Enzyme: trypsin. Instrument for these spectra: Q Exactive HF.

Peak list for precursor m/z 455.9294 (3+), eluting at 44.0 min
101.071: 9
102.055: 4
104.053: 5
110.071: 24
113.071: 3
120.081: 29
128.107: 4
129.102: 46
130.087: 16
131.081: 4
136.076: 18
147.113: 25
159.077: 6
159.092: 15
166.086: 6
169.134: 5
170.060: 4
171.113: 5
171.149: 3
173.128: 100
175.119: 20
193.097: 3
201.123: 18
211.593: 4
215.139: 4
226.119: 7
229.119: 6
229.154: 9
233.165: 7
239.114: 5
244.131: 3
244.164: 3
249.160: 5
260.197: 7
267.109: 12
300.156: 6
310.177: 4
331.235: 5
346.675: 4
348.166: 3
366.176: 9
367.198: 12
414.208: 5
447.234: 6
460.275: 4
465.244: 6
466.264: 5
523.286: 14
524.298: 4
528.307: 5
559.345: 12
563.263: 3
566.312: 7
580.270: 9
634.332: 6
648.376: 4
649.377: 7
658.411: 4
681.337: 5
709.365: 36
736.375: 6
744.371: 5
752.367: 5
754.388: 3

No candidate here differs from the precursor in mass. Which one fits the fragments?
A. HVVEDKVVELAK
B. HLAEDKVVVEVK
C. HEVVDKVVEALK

C.

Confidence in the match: near certain
Labelled peaks:
147.113: y1
260.197: y2
331.235: y3
460.275: y4
559.345: y5
658.411: y6
267.109: b2
366.176: b3
465.244: b4
580.270: b5
129.102: y1-H2O
130.087: y1-NH3
348.166: b3-H2O
447.234: b4-H2O
239.114: a2
300.156: internal-VEA
102.055: immonium E
110.071: immonium H